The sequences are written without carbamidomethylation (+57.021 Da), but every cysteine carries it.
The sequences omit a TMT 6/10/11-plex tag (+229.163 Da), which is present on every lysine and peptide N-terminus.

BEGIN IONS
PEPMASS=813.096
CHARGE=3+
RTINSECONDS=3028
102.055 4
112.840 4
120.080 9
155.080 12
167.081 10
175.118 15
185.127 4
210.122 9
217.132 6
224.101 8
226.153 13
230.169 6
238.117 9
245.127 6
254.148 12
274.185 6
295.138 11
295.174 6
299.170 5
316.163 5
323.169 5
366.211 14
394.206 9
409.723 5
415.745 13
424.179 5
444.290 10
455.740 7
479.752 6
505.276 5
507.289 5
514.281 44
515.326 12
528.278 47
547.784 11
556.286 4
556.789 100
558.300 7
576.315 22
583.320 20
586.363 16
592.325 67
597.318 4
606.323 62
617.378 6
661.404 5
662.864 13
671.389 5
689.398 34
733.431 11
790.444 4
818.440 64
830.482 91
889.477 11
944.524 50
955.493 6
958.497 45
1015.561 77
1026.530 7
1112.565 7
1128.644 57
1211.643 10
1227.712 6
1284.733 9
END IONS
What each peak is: y1 175.118, y2 274.185, y4 444.290, y5 515.326, y6 586.363, y7 733.431, y8 830.482, y8++ 415.745, y9 944.524, y10 1015.561, y11 1128.644, y12 1227.712, y13 1284.733, b4 576.315, b5 689.398, b6 818.440, b7 889.477, b4-H2O 558.300, b5-H2O 671.389, b8-H3PO4 958.497, b10-H3PO4 1112.565, b11-H3PO4 1211.643, a5 661.404, a6 790.444, int(PG) 155.080, int(IA) 185.127, int(PF-CO) 217.132, int(PF) 245.127, int(PGV) 254.148, int(IAN) 299.170, int(PFA) 316.163, immonium E 102.055, immonium F 120.080, whole tag 230.169
Hits: {"SASTIEAS(+79.97)PGVIANPFAAGIVR": 0.99}
Chemical formula: C102[13C]4H175N27[15N]O35P
Theoretical neutral mass: 2436.2617 Da
Protein: Protein scribble homolog (scrib, Q4H4B6)
Organism: Danio rerio
Measured neutral mass: 2436.266 Da
Order not fixed by the main ion series: S1-T4, S8-P9, G19-I20

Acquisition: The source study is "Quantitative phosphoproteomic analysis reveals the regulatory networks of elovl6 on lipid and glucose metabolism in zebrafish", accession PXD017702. Material from Danio rerio was analysed. Sample conditions: material: liver; extract: IMAC phosphopeptide enrichment; tmt mix: wild type and elovl6 knockout livers. Digestion of the proteins employed trypsin. Instrument: Q Exactive Plus (fragmentation by HCD).